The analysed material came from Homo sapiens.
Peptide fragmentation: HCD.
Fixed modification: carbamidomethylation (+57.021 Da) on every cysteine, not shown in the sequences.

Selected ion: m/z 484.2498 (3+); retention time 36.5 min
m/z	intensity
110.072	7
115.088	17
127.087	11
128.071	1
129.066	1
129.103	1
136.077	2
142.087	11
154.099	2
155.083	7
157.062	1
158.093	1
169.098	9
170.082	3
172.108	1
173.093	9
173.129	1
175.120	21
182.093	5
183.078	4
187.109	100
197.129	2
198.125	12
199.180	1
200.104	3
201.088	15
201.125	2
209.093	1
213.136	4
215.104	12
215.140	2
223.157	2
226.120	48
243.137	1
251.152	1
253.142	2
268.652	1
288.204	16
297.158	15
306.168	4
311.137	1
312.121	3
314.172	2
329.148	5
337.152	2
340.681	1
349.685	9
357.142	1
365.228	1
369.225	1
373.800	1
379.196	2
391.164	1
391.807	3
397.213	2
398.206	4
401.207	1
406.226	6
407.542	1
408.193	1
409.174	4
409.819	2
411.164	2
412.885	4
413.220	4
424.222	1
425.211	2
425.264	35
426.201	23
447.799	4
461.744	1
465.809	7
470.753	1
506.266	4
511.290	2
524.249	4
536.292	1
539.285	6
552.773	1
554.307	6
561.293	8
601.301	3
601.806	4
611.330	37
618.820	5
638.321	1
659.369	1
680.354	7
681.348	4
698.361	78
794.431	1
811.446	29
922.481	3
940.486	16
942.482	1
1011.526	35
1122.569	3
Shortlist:
- DVPQAEISGEHLR, probability 99%
Modified residues: none | Chemical formula: C61H99N19O22 | Mass error: +4.4 ppm | From protein: Glypican-1 (GPC1, P35052) | Location: 48-60 | Taxon: Homo sapiens | Measured neutral mass: 1449.728 Da
Matched peaks:
110.07 → immonium H
158.09 → y1-NH3
172.11 → int(QA-CO)
173.09 → int(AE-CO)
173.13 → int(IS-CO)
175.12 → y1
183.08 → int(AE-H2O)
187.11 → a2
197.13 → int(VP)
198.13 → int(PQ-CO)
200.10 → int(QA)
201.09 → int(AE)
201.13 → int(IS)
213.14 → y3++
215.10 → b2
215.14 → int(EI-CO)
223.16 → int(HL-CO)
226.12 → int(PQ)
243.14 → int(EI)
251.15 → int(HL)
268.65 → y4-H2O++
288.20 → y2
297.16 → int(PQA)
306.17 → y5++
311.14 → int(QAE-H2O)
314.17 → int(AEI)
329.15 → int(QAE)
340.68 → y6-H2O++
349.69 → y6++
401.21 → int(AEIS)
406.23 → y7++
411.16 → int(SGEH)
412.89 → y11+++
413.22 → y11+++ iso1
425.26 → y3
426.20 → int(PQAE)
461.74 → y8-H2O++
470.75 → y8++
506.27 → y9++
536.29 → y4-H2O
539.29 → int(PQAEI)
554.31 → y4
561.29 → y10-H2O++
611.33 → y5
618.82 → y11++
680.35 → y6-H2O
698.36 → y6
811.45 → y7
922.48 → y8-H2O
940.49 → y8
1011.53 → y9
1122.57 → y10-NH3